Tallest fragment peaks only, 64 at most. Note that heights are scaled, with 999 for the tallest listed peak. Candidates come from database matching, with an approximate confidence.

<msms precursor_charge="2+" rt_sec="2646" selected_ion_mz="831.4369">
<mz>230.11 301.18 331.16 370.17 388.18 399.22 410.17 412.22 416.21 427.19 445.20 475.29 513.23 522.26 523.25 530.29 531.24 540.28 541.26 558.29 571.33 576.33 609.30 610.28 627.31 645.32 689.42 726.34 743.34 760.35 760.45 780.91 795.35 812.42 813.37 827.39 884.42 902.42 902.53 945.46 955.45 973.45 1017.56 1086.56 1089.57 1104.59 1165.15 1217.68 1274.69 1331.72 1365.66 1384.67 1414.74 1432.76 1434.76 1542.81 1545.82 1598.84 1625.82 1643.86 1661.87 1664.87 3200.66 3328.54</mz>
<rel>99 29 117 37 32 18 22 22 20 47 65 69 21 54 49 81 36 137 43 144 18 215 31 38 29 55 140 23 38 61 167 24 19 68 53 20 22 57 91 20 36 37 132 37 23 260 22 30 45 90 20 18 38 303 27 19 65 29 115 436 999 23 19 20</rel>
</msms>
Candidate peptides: {"TQTGGLSDAAALTNTLK": "99%"}
Modifications: none | Calculated mass: 1660.8632 Da | Bonds covered: 12 of 16 | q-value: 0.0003 | Neutral mass: 1660.859 Da | Specificity: one end was not made by the enzyme
Peak identities: b(2) (230.11) | b(3) (331.16) | b(4)-H2O (370.17) | b(4) (388.18) | b(5)-H2O (427.19) | b(5) (445.20) | y(4) (475.29) | a(6) (530.29) | b(6)-H2O (540.28) | b(6)-NH3 (541.26) | b(6) (558.29) | y(5) (576.33) | b(7)-H2O (627.31) | b(7) (645.32) | y(6) (689.42) | b(8) (760.35) | y(7) (760.45) | y(16)++ (780.91) | b(9)-H2O (813.37) | b(10)-H2O (884.42) | b(10) (902.42) | y(9) (902.53) | a(11) (945.46) | b(11)-H2O (955.45) | b(11) (973.45) | y(10) (1017.56) | y(11) (1104.59) | y(12) (1217.68) | y(13) (1274.69) | y(14) (1331.72) | b(15)-H2O (1384.67) | y(15)-H2O (1414.74) | y(15) (1432.76) | y(16)-H2O (1542.81) | p (1661.87)

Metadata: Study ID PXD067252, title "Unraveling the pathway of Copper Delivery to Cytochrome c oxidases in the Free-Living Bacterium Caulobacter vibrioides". The analysed material came from Caulobacter vibrioides NA1000. Recorded for this sample: strain: NA1000; material: whole cells. Digest: trypsin. Instrument: timsTOF Pro.